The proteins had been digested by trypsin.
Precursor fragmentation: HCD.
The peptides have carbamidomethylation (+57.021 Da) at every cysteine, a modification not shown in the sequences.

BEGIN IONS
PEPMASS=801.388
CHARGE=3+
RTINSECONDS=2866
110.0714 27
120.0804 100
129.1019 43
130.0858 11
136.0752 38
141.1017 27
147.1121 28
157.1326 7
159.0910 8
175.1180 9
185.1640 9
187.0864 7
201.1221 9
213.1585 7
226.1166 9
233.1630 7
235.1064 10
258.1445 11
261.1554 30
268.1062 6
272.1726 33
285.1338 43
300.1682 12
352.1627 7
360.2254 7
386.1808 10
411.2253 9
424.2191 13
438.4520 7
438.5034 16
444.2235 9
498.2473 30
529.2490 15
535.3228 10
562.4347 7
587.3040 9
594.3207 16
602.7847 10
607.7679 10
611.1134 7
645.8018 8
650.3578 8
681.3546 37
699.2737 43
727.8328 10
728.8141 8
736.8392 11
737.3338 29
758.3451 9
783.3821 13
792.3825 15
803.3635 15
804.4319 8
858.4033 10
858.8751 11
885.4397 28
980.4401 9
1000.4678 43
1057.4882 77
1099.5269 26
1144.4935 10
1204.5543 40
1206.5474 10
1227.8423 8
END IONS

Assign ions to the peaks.
| m/z | ion |
|---|---|
| 110.0714 | immonium H |
| 120.0804 | immonium F |
| 129.1019 | y1-H2O |
| 130.0858 | y1-NH3 |
| 136.0752 | immonium Y |
| 147.1121 | y1 |
| 157.1326 | a2 |
| 235.1064 | int. FS |
| 258.1445 | int. SGL |
| 261.1554 | y2 |
| 424.2191 | y3 |
| 529.2490 | b9^2+ |
| 594.3207 | y5 |
| 602.7847 | b10^2+ |
| 650.3578 | b6 |
| 681.3546 | y6 |
| 885.4397 | y8 |
| 1000.4678 | y9 |
| 1057.4882 | b9 |
| 1099.5269 | y10 |
| 1204.5543 | b10 |

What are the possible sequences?
LAIHSQYEDFVVDGFSGLYNK, very strong

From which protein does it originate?
Putative pyridoxal-dependent decarboxylase domain-containing protein 2 (PDXDC2P, Q6P474), residues 152 to 172.

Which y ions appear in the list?
y1, y2, y3, y5, y6, y8, y9 and y10.

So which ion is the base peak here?
The peak at m/z 120.0804 is assigned to immonium F, which represents the immonium ion of phenylalanine.

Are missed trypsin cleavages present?
It has none.